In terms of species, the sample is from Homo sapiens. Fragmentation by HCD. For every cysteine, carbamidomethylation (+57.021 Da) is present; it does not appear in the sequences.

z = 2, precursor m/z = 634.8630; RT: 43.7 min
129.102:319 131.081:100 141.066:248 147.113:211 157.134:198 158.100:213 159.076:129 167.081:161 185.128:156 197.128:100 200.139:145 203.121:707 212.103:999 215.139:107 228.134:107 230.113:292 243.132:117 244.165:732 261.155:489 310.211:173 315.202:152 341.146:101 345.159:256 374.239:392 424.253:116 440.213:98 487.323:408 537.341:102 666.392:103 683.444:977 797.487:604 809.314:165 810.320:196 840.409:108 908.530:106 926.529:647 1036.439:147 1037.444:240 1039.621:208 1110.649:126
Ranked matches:
* GTALENPVLLNK | 99%
PTMs: none; Formula: C56H97N15O18; Monoisotopic mass: 1267.7136 Da; Share of listed intensity explained: 70%; Backbone bonds with an ion: 9 of 11; Source protein: Ubiquitin-like modifier-activating enzyme ATG7 (ATG7, O95352); Location: 119-130; Taxon: Homo sapiens; Observed mass: 1267.711 Da
Labelled peaks:
129.102 319 y1-H2O
131.081 100 a2
141.066 248 b2-H2O
147.113 211 y1
157.134 198 internal-AL-CO
158.100 213 n/a
159.076 129 b2
167.081 161 n/a
185.128 156 internal-AL
197.128 100 internal-PV
200.139 145 internal-LN-CO
203.121 707 n/a
212.103 999 b3-H2O
215.139 107 internal-LE-CO
228.134 107 internal-LN
230.113 292 b3
243.132 117 internal-LE
244.165 732 n/a
261.155 489 y2
310.211 173 internal-PVL
315.202 152 n/a
341.146 101 internal-ENP
345.159 256 n/a
374.239 392 y3
424.253 116 internal-NPVL
440.213 98 internal-ENPV
487.323 408 y4
537.341 102 internal-PVLLN
666.392 103 n/a
683.444 977 y6
797.487 604 y7
809.314 165 n/a
810.320 196 n/a
840.409 108 n/a
908.530 106 n/a
926.529 647 y8
1036.439 147 n/a
1037.444 240 n/a
1039.621 208 y9
1110.649 126 y10